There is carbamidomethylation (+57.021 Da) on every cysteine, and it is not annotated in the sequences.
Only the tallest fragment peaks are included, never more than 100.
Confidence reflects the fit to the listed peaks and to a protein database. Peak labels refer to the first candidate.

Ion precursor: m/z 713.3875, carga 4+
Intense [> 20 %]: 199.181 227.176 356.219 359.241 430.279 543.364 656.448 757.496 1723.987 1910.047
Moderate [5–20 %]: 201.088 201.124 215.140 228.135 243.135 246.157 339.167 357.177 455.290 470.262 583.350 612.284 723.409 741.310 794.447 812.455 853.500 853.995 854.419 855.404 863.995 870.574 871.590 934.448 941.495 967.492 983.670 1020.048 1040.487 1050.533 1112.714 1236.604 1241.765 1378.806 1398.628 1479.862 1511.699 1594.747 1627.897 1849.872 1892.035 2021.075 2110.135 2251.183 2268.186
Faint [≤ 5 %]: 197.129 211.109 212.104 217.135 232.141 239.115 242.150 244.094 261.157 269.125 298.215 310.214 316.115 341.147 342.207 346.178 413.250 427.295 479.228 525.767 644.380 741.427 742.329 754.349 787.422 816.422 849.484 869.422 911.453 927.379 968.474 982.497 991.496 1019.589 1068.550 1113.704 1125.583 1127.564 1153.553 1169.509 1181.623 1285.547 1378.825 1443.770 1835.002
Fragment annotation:
246.157 → y2 +AR
359.241 → y3 +L
430.279 → y4 +A
543.364 → y5 +L
656.448 → y6 +L
757.496 → y7 +T
870.574 → y8 +L
983.670 → y9 +L
1112.714 → y10 +E
1241.765 → y11 +E
1378.806 → y12 +H
1479.862 → y13 +T
1723.987 → y15 +PF
1910.047 → y17 +GE
1020.048 → y18^2+ +E
2110.135 → y19 +A
2268.186 → y21 +GT
227.176 → b2 +II
356.219 → b3 +E
455.290 → b4 +V
583.350 → b5 +Q
741.427 → b7 +GT
812.455 → b8 +A
941.495 → b9 +E
1127.564 → b11 +GE
934.448 → b17^2+
413.250 → y4-17
853.500 → y15-18^2+
1835.002 → y16-18
1892.035 → y17-18
2021.075 → y18-18
2251.183 → y21-17
1125.583 → y21-18^2+
723.409 → b7-18
794.447 → b8-18
1849.872 → b17-18
199.181 → a2
427.295 → a4
197.129 → LT-18 internal
201.088 → AE internal
215.140 → LT internal
228.135 → VQ internal
239.115 → TH internal
243.135 → IE internal
298.215 → LLA internal
316.115 → EGE internal
339.167 → EVQ-18 internal
346.178 → PFT internal
357.177 → EVQ internal
470.262 → IEVQ internal
612.284 → PFTHE internal
853.995 → y15-18^2+ 13C
ID: IIEVQGTAEGEPFTHEELLTLLALAR
Reliability: 99%
Lower-ranked matches: none found
PTMs: none; Calculated monoisotopic mass: 2849.5175 Da; Precursor mass error: +1.2 ppm; Explained intensity: 79%; Backbone bonds with an ion: 20 of 25; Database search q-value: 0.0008

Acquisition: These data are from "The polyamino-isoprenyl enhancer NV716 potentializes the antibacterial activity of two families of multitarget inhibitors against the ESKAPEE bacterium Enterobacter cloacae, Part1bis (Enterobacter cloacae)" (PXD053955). The sample originates from Enterobacter cloacae. Conditions of this sample: strain: ATCC 23355; material: cell lysate; extract: streptavidin enrichment of click-labelled proteins. Proteolysis was carried out with trypsin. The measurements were made on Q Exactive Plus. Where isotope peaks gave a fragment's charge, it was converted to its singly charged m/z.